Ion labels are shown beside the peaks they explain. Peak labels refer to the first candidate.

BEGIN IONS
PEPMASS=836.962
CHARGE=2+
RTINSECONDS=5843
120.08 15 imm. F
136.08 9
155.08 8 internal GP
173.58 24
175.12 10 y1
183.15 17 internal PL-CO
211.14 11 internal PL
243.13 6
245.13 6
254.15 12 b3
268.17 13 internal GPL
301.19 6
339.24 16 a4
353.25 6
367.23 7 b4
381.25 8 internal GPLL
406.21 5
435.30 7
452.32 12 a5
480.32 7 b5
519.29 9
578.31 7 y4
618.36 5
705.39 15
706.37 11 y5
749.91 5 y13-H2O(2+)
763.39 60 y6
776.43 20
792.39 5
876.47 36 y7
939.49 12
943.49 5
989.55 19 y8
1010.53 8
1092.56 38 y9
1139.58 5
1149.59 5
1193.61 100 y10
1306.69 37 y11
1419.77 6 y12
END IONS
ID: VGPLLTCLLGQQFQR
Certainty: very strong, 99%
Next best: none
PTMs: none | Molecular formula: C75H125N21O20S | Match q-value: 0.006 | From protein: Lactoperoxidase (Lpo, Q5SW46) | Residues: 622-636 | Species: Mus musculus | Measured neutral mass: 1671.909 Da | Order not shown by the fragments: V1-P3, Q12-Q14

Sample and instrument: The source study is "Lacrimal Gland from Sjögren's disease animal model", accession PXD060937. The origin of the sample is Mus musculus. Sample details: material: lacrimal gland; strain: BALB/c; health: healthy control; time: 38 weeks of age; extract: urea lysate, S-Trap tryptic digest. Digestion of the proteins employed trypsin. Instrument: Orbitrap Fusion ETD, HCD.